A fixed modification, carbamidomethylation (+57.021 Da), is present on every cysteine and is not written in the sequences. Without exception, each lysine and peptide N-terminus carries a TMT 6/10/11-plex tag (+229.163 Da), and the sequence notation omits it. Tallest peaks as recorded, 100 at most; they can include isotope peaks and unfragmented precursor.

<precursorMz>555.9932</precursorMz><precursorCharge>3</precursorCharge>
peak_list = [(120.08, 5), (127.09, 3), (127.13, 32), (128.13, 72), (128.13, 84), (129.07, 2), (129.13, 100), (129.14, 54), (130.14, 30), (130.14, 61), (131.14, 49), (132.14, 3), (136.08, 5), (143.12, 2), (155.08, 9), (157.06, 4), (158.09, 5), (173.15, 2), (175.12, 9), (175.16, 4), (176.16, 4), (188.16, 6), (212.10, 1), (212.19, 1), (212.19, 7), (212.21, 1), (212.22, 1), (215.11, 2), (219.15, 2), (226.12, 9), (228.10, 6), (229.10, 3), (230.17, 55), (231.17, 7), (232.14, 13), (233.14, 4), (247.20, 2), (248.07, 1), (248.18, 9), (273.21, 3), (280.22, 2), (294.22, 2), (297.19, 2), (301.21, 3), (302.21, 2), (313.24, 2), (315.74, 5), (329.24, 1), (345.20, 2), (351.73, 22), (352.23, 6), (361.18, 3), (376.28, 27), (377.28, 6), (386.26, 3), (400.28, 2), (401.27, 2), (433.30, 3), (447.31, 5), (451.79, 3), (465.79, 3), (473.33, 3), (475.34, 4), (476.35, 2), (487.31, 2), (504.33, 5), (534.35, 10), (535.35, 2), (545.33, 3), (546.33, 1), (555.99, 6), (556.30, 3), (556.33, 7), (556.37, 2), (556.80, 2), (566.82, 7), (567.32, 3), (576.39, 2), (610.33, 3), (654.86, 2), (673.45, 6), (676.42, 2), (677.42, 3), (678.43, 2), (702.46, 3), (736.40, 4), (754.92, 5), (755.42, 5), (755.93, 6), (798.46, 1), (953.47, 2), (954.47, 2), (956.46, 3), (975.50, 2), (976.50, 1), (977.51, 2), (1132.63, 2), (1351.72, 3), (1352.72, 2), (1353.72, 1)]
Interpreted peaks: 129.13 = reporter ion | 128.13 = reporter ion | 128.13 = reporter ion | 130.14 = reporter ion | 230.17 = intact tag | 129.14 = reporter ion | 131.14 = reporter ion | 127.13 = reporter ion | 130.14 = reporter ion | 376.28 = y1 | 351.73 = b2++ | 534.35 = y3 | 556.33 = precursor+++ isotope | 231.17 = intact tag isotope | 566.82 = b6++ | 555.99 = precursor+++ | 352.23 = b2++ isotope | 377.28 = y1 isotope | 447.31 = y2 | 736.40 = y5 | 702.46 = b2 | 567.32 = b6++ isotope | 132.14 = reporter ion isotope | 465.79 = b4++ | 610.33 = b7++ | 294.22 = b1++ | 401.27 = b3++ | 535.35 = y3 isotope | 1132.63 = b6
Plausible peptides: {"KDVESDSAK": 0.99}
Chemical formula: C63[13C]12H127N14[15N]3O24 | Explained intensity: 74% | Cleavages seen: 7 of 8 | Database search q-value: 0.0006 | From protein: Protein disulfide-isomerase (P4hb, P09103) | Position in protein: 164-172 | Protein's organism: Mus musculus | Residues whose order the peaks leave open: S5-D6

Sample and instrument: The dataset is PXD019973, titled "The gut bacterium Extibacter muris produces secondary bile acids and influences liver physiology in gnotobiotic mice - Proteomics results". In terms of species, the sample is from Mus musculus. Liver lysed in urea/CHAPS buffer, desalted, TMT-10-plex labelled; nano-UPLC (C18, 150 min gradient) on Q Exactive HF; search against mouse UniProt in ProteomeDiscoverer 2.2. Conditions of this sample: material: liver. Proteins were proteolysed with trypsin. Acquisition was done on Q Exactive HF.